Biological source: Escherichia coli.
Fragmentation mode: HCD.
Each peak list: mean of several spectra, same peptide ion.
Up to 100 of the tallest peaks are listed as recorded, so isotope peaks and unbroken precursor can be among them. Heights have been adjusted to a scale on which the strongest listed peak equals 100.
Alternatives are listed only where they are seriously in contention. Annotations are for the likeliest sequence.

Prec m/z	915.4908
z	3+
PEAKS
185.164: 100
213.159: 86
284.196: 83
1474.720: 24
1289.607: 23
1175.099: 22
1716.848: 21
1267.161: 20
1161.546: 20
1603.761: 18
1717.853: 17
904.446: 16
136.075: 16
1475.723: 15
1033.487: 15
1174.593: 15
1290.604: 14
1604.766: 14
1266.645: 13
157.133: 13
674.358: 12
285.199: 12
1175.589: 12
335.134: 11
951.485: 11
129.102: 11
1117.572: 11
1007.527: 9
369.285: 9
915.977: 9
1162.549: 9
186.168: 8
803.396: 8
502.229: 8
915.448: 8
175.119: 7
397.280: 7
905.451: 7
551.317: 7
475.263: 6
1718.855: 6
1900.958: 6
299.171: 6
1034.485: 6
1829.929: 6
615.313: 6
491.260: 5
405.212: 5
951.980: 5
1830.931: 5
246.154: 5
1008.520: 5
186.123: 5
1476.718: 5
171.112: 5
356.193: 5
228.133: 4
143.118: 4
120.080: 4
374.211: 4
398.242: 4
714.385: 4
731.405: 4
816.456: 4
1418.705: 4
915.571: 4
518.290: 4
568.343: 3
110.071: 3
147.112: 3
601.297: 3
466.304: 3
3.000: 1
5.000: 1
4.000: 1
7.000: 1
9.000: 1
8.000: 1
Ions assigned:
m/z 136.075: imm(Y)
m/z 143.118: int(VA-CO)
m/z 171.112: int(VA)
m/z 175.119: y1+
m/z 185.164: a2+
m/z 186.123: int(GK)
m/z 186.168: a2+ isotope
m/z 213.159: b2+
m/z 228.133: int(LN)
m/z 246.154: y2+
m/z 284.196: b3+
m/z 285.199: b3+ isotope
m/z 299.171: int(ALN)
m/z 335.134: int(NGY)
m/z 356.193: int(ALNG)
m/z 369.285: a4+
m/z 374.211: y3+
m/z 397.280: b4+
m/z 398.242: int(VALN)
m/z 405.212: int(GYIA)
m/z 475.263: y4+
m/z 551.317: b6-NH3+
m/z 568.343: b6+
m/z 674.358: y6+
m/z 714.385: b7-NH3+
m/z 731.405: b7+
m/z 803.396: y7+
m/z 904.446: y8+
m/z 905.451: y8+ isotope
m/z 1007.527: y18++
m/z 1033.487: y9+
m/z 1034.485: y9+ isotope
m/z 1117.572: y20++
m/z 1161.546: y10+
m/z 1162.549: y10+ isotope
m/z 1174.593: y21++
m/z 1175.099: y21++ isotope
m/z 1175.589: y21++ 2nd isotope
m/z 1266.645: y23++
m/z 1267.161: y23++ isotope
m/z 1289.607: y11+
m/z 1290.604: y11+ isotope
m/z 1474.720: y13+
m/z 1475.723: y13+ isotope
m/z 1476.718: y13+ 2nd isotope
m/z 1603.761: y14+
m/z 1604.766: y14+ isotope
m/z 1716.848: y15+
m/z 1717.853: y15+ isotope
m/z 1718.855: y15+ 2nd isotope
m/z 1829.929: y16+
m/z 1830.931: y16+ isotope
m/z 1900.958: y17+
Candidates:
1. LVALNGYIAILEGKQQETEAQTQAR, probability 99%
Mods: none | Elemental formula: C119H198N34O40 | Theoretical neutral mass: 2743.4505 Da | Matched intensity: 87% | Backbone bonds with an ion: 21 of 24 | Protein match: Type I restriction enzyme EcoKI endonuclease subunit (hsdR, P08956) | Residues: 175-199 | Organism: Escherichia coli | Residues the ladder does not order: L1-V2, G13-K14, A20-Q21